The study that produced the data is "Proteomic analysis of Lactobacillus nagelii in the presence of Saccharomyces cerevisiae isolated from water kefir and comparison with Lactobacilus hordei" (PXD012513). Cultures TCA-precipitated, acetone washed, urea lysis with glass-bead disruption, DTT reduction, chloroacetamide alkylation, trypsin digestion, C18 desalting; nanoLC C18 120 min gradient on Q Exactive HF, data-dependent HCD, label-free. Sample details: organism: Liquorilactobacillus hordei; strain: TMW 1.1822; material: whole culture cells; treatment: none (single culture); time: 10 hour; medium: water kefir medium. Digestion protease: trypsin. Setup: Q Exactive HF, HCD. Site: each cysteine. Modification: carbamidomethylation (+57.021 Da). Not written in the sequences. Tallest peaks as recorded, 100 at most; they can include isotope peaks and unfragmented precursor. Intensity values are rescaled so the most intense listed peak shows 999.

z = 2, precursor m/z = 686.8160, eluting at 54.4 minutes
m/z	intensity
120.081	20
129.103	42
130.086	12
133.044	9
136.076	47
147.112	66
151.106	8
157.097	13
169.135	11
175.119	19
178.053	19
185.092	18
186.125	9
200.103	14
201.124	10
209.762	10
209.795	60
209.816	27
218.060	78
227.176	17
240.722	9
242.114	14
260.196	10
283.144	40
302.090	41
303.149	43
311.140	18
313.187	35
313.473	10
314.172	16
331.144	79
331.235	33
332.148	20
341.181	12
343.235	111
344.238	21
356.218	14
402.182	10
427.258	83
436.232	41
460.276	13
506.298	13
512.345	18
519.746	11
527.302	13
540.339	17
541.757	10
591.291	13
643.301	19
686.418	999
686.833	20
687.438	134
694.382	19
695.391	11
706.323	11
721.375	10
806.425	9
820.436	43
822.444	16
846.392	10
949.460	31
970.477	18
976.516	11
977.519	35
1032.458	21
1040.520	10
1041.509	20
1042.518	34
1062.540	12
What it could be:
* SPGVYYN(+0.98)SELDK [0.85]
PTMs: deamidation on N7 | Formula: C61H89N13O23 | Error: -1.4 ppm | Explained intensity: 12% | From protein: DNA-directed RNA polymerase subunit beta (rpoB, A0A3Q8CXX9) | Location: 141-152 | Taxon: Liquorilactobacillus hordei | Neutral mass: 1371.617 Da
Annotated peaks: 147.11 y1+; 591.29 y5+; 706.32 y6+; 1032.46 y8+; 643.30 y11++; 185.09 b2+; 242.11 b3+; 341.18 b4+; 129.10 y1-H2O+; 130.09 y1-NH3+; 157.10 a2+; 313.19 a4+; 136.08 imm Y